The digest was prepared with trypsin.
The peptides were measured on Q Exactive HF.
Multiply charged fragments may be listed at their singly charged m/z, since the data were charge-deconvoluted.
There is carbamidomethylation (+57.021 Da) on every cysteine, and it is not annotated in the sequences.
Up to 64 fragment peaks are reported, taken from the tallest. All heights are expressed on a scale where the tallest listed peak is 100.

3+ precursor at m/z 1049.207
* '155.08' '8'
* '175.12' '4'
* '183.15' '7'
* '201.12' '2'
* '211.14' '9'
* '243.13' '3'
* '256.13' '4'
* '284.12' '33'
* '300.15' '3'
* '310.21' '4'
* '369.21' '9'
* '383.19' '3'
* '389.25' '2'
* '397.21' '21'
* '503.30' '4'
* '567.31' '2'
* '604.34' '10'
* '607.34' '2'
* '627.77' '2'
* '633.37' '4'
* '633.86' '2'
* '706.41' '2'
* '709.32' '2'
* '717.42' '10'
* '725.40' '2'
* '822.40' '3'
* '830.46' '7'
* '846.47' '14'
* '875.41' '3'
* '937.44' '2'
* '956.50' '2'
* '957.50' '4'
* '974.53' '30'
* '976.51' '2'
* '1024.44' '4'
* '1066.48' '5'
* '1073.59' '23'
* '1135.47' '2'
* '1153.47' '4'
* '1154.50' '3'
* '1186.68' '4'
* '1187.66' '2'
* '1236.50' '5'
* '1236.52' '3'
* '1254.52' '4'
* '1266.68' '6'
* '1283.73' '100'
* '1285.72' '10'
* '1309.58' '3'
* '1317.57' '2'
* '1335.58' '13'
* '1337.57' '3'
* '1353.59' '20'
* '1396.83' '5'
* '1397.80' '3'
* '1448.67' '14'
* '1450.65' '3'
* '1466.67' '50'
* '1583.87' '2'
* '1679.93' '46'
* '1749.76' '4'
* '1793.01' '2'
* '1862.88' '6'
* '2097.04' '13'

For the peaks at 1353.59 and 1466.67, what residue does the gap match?
The gap comes to 113.08. The residue that fits is leucine or isoleucine (L/I), residue mass 113.08.

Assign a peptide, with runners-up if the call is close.
EATVEDGGQHETVIPGELPLVQELTNTLR [99%]

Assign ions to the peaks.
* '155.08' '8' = PG internal
* '175.12' '4' = y(1)
* '183.15' '7' = IP-CO internal
* '201.12' '2' = TV internal
* '211.14' '9' = IP internal
* '243.13' '3' = EL internal
* '256.13' '4' = ?
* '284.12' '33' = b(3)-H2O
* '300.15' '3' = GEL internal
* '310.21' '4' = VIP internal
* '369.21' '9' = ?
* '383.19' '3' = b(4)-H2O
* '389.25' '2' = y(3)
* '397.21' '21' = IPGE internal
* '503.30' '4' = y(4)
* '567.31' '2' = PLVQE internal
* '604.34' '10' = y(5)
* '607.34' '2' = ?
* '627.77' '2' = b(12)++
* '633.37' '4' = y(11)-H2O++
* '633.86' '2' = y(11)-NH3++
* '706.41' '2' = ?
* '709.32' '2' = ?
* '717.42' '10' = y(6)
* '725.40' '2' = ?
* '822.40' '3' = ?
* '830.46' '7' = ?
* '846.47' '14' = y(7)
* '875.41' '3' = b(17)++
* '937.44' '2' = ?
* '956.50' '2' = y(8)-H2O
* '957.50' '4' = y(8)-NH3
* '974.53' '30' = y(8)
* '976.51' '2' = ?
* '1024.44' '4' = b(10)
* '1066.48' '5' = ?
* '1073.59' '23' = y(9)
* '1135.47' '2' = b(11)-H2O
* '1153.47' '4' = b(11)
* '1154.50' '3' = ?
* '1186.68' '4' = y(10)
* '1187.66' '2' = ?
* '1236.50' '5' = ?
* '1236.52' '3' = b(12)-H2O
* '1254.52' '4' = b(12)
* '1266.68' '6' = ?
* '1283.73' '100' = y(11)
* '1285.72' '10' = ?
* '1309.58' '3' = ?
* '1317.57' '2' = ?
* '1335.58' '13' = b(13)-H2O
* '1337.57' '3' = ?
* '1353.59' '20' = b(13)
* '1396.83' '5' = y(12)
* '1397.80' '3' = ?
* '1448.67' '14' = b(14)-H2O
* '1450.65' '3' = ?
* '1466.67' '50' = b(14)
* '1583.87' '2' = ?
* '1679.93' '46' = y(15)
* '1749.76' '4' = ?
* '1793.01' '2' = y(16)
* '1862.88' '6' = b(18)
* '2097.04' '13' = ?

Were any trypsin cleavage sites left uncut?
There are none.

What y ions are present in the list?
y1, y3, y4, y5, y6, y7, y8, y9, y10, y11, y12, y15 and y16.